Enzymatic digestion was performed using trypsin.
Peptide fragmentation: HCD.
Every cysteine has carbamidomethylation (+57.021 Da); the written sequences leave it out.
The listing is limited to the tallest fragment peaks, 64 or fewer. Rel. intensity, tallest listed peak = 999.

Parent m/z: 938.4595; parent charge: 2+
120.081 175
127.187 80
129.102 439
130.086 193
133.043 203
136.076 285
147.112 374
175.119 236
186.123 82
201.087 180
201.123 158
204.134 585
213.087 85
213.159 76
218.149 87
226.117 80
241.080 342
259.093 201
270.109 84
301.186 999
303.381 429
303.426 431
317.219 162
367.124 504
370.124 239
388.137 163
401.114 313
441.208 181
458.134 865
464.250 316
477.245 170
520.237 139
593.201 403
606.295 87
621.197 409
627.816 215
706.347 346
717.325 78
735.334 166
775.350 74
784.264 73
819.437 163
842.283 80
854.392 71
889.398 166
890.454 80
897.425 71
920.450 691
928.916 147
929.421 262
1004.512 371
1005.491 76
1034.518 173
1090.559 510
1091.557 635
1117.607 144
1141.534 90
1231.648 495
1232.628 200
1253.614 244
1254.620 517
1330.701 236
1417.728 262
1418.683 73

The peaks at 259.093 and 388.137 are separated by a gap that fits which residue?
The spacing of 129.044 matches glutamate (E), whose residue mass is 129.043.

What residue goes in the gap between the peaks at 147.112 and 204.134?
The gap amounts to 57.022; the matching residue is glycine (G) at residue mass 57.021.

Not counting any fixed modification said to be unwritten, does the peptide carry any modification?
No, there is none to report.

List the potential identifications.
1. EEEASVNLNAINQYPGK | near certain

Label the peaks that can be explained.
[(129.102, "y1-H2O"), (130.086, "y1-NH3"), (136.076, "Imm-Y"), (147.112, "y1"), (186.123, "y2-H2O"), (204.134, "y2"), (241.080, "b2-H2O"), (259.093, "b2"), (301.186, "y3"), (370.124, "b3-H2O"), (388.137, "b3"), (464.250, "y4"), (706.347, "y6"), (819.437, "y7"), (854.392, "b8-H2O"), (1004.512, "y9"), (1117.607, "y10"), (1231.648, "y11"), (1330.701, "y12"), (1417.728, "y13")]

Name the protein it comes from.
Fructose-bisphosphate aldolase (AWC38_SpisGene17510, A0A2B4RNP2), residues 283 to 299.

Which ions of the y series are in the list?
y1, y2, y3, y4, y6, y7, y9, y10, y11, y12 and y13.

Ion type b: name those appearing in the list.
b2 and b3.